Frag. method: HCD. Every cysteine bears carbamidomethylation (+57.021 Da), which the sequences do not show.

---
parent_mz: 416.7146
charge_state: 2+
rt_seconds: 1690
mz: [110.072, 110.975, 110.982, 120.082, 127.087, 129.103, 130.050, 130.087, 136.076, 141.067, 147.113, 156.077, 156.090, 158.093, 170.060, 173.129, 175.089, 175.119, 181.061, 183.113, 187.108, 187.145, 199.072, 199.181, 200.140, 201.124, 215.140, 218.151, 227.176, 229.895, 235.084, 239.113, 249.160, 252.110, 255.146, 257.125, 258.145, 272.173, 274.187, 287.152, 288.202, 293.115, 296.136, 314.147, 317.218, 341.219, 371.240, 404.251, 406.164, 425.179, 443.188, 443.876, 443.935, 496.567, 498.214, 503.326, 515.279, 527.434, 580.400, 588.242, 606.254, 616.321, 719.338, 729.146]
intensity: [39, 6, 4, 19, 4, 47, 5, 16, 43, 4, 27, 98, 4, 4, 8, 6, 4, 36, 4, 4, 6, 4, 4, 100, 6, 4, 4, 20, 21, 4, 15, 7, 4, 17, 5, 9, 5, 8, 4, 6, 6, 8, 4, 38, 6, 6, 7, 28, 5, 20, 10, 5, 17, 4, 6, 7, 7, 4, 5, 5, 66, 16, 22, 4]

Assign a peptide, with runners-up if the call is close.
{"ILYEGTH": 0.99}

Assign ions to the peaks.
110.07 (immonium H), 136.08 (immonium Y), 156.08 (y1), 199.18 (a2), 227.18 (b2), 239.11 (y2-H2O), 257.13 (y2), 293.12 (int. YE), 296.14 (y3-H2O), 314.15 (y3), 425.18 (y4-H2O), 443.19 (y4), 588.24 (y5-H2O), 606.25 (y5), 719.34 (y6)

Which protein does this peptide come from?
Cytochrome c oxidase assembly protein COX20, mitochondrial (COX20, Q5RI15), residues 99 to 105.

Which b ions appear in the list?
b2.